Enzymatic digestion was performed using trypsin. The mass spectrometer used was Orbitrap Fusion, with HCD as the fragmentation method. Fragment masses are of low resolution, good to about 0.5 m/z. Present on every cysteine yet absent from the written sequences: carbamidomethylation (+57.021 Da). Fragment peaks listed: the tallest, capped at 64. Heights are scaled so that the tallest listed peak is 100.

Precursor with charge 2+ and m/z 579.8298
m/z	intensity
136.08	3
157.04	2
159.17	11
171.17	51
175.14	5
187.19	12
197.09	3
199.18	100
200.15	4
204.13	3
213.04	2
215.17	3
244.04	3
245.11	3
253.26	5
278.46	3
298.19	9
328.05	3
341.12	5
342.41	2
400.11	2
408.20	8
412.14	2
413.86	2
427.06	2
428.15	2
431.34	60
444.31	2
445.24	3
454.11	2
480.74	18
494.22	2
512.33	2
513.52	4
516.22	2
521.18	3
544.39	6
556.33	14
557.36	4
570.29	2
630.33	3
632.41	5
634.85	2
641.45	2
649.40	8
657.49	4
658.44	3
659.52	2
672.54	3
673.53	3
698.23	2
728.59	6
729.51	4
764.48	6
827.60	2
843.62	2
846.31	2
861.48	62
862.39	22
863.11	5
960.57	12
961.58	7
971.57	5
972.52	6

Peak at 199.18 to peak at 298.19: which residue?
Observed difference: 99.01. Matching residue: valine (V). Residue mass: 99.07.

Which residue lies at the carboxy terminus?
Lysine [K].

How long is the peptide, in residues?
Its length is 11 residues.

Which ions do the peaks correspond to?
204.13 → y2
408.20 → y4
649.40 → y6
764.48 → y7
861.48 → y8
431.34 → y8++
960.57 → y9
480.74 → y9++
199.18 → b2
298.19 → b3
187.19 → y2-NH3
632.41 → y6-NH3
171.17 → a2
862.39 → y8 isotope
961.58 → y9 isotope

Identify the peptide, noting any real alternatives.
VVVPDQLGFGK (confident)

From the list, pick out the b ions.
b2 and b3.